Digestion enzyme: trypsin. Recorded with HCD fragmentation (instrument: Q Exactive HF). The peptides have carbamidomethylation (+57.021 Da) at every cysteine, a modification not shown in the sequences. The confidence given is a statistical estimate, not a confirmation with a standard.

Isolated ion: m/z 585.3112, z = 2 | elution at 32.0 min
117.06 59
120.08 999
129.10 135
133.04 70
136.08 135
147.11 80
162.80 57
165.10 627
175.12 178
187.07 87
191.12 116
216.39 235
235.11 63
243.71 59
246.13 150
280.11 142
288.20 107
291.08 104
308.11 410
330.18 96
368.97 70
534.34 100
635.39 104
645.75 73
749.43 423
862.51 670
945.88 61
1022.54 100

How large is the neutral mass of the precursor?
Taking the proton mass 1.00728 off the m/z and then multiplying by 2 gives 1168.608 Da.

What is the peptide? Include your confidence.
FCLNTFVIR (prob. 99%)

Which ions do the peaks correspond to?
120.08 (immonium F), 133.04 (immonium C(cam)), 175.12 (y1), 280.11 (a2), 288.20 (y2), 308.11 (b2), 534.34 (y4), 635.39 (y5), 749.43 (y6), 862.51 (y7), 1022.54 (y8)